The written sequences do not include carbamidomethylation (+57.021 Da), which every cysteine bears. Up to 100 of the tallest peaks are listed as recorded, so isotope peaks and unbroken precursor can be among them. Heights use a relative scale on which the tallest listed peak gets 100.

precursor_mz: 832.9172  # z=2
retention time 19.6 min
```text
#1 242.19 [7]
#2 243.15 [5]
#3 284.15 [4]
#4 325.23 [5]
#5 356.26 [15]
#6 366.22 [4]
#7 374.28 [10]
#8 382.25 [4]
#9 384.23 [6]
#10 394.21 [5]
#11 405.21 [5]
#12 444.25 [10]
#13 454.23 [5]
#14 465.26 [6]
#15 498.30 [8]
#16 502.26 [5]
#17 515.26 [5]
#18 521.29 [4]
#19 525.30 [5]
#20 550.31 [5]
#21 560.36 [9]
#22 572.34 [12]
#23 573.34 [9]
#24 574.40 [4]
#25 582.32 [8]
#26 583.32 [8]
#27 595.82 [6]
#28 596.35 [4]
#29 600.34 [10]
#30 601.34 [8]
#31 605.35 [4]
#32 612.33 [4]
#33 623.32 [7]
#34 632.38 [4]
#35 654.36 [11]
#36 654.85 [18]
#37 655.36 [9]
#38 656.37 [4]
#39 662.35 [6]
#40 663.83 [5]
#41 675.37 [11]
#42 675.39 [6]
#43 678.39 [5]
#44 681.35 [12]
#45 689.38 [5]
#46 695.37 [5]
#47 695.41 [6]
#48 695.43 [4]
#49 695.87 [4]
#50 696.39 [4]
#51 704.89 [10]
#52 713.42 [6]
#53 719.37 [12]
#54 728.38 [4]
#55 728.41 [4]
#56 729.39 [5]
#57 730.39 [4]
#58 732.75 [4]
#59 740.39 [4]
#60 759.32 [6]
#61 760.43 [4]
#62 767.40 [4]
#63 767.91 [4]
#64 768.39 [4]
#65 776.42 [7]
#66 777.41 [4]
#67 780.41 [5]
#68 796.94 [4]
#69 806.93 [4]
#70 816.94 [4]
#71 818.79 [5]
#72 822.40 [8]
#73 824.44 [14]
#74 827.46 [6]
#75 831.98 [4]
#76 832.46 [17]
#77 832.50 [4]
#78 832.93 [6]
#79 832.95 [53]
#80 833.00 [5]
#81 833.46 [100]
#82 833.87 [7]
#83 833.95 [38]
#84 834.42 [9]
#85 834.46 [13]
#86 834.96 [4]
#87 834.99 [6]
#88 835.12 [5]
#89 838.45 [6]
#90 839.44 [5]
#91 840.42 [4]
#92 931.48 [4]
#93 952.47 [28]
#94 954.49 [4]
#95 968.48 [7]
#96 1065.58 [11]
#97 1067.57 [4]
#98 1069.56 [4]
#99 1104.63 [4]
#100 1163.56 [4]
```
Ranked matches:
* LGSGEGVLNYDWNIK	99%
Molecular formula: C75H113N19O24; Monoisotopic mass: 1663.8206 Da; Mass error: -0.4 ppm; Backbone bonds with an ion: 8 of 14; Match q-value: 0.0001; Order taken from the database: G2-E5, G6-V7, N13-K15
Fragment annotation:
m/z 374.28: y3
m/z 560.36: y4
m/z 675.37: y5
m/z 838.45: y6
m/z 952.47: y7
m/z 1065.58: y8
m/z 776.42: y14^2
m/z 444.25: b5
m/z 600.34: b7
m/z 713.42: b8
m/z 827.46: b9
m/z 242.19: y2-18
m/z 356.26: y3-18
m/z 582.32: b7-18
m/z 695.41: b8-18

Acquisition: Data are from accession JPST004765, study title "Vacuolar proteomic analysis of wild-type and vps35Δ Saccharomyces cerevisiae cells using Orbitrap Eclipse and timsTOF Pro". Species: Saccharomyces cerevisiae. Sample details: strain: BY4741; material: isolated vacuoles; genotype: vps35 deletion; time: stationary phase. Digestion enzyme: trypsin. MS2 resolution: low (0.5 m/z tolerance).